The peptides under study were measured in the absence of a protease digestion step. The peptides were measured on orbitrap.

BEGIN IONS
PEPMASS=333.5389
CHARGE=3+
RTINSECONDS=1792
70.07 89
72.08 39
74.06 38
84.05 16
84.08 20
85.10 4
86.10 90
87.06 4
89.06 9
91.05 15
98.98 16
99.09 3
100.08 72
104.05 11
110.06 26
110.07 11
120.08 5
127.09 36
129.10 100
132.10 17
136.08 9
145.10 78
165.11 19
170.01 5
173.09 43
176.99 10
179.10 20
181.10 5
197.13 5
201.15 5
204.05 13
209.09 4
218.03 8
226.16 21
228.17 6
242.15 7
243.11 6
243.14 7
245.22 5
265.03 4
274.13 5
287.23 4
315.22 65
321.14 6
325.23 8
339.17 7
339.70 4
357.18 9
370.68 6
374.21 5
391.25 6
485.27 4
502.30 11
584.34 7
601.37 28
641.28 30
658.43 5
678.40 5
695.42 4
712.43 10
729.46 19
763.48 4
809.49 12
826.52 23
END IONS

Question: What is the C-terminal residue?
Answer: That is leucine or isoleucine (L/I).

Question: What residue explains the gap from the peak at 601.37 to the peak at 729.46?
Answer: It works out to 128.09, which fits lysine (K) (residue mass 128.09).

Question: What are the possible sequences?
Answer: ATPKVKNQL - confident, 99%

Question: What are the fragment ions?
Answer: [(132.10, "y1 +L"), (374.21, "y3 +NQ"), (502.30, "y4 +K"), (601.37, "y5 +V"), (729.46, "y6 +K"), (826.52, "y7 +P"), (173.09, "b2 +AT"), (243.14, "y2-NH3"), (357.18, "y3-NH3"), (485.27, "y4-NH3"), (584.34, "y5-NH3"), (712.43, "y6-NH3"), (809.49, "y7-NH3"), (145.10, "a2"), (242.15, "a3"), (226.16, "internal PK"), (228.17, "internal KV"), (243.11, "internal NQ"), (325.23, "internal PKV"), (695.42, "internal PKVKNQ"), (70.07, "Imm-P"), (72.08, "Imm-V"), (74.06, "Imm-T"), (84.05, "Imm-Q-NH3"), (84.08, "Imm-K-NH3"), (86.10, "Imm-L/I"), (87.06, "Imm-N")]